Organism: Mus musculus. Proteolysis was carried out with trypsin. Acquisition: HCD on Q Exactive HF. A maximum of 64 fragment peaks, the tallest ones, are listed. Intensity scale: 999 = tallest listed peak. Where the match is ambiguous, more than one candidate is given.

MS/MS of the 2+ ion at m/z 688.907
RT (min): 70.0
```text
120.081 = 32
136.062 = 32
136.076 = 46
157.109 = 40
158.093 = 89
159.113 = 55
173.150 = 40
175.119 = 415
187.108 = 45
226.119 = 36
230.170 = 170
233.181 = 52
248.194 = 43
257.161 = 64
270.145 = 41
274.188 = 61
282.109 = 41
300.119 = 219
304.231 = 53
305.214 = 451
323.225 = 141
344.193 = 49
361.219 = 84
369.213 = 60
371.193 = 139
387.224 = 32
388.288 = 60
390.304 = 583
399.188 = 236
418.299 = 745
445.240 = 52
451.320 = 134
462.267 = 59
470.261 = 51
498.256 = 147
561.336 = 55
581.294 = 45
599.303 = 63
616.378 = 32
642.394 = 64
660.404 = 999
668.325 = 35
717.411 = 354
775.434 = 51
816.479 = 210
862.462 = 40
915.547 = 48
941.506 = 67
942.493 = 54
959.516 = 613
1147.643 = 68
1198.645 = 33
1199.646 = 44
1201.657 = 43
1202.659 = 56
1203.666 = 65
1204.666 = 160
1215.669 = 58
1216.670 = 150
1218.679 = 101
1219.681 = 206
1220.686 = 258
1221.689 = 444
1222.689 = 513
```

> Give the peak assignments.
y1 +R at 175.119, y2 +V at 274.188, y3 +S at 361.219, y4 +T at 462.267, y5 +V at 561.336, y6 +V at 660.404, y7 +D at 775.434, y8 +S at 862.462, y9 +P at 959.516, b1 +(+304.21)-L at 418.299, b4 +PSD at 717.411, b5 +V at 816.479, b6 +V at 915.547, y1-H2O at 157.109, y1-NH3 at 158.093, y2-NH3 at 257.161, y3-NH3 at 344.193, y4-NH3 at 445.240, y6-H2O at 642.394, y9-H2O at 941.506, y9-NH3 at 942.493, a1 at 390.304, internal SV-CO at 159.113, internal SV at 187.108, internal PSD-H2O at 282.109, internal PSD at 300.119, internal VVTS at 387.224, internal PSDV at 399.188, internal PSDVV at 498.256, internal PSDVVT at 599.303, tag ion at 305.214

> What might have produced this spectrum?
#1 (+304.21)-LPSDVVTSVR (confident)

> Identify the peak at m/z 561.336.
It is y5 at m/z 561.336: the last 5 residues (VTSVR), charge 1+.

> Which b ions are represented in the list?
b1, b4, b5 and b6.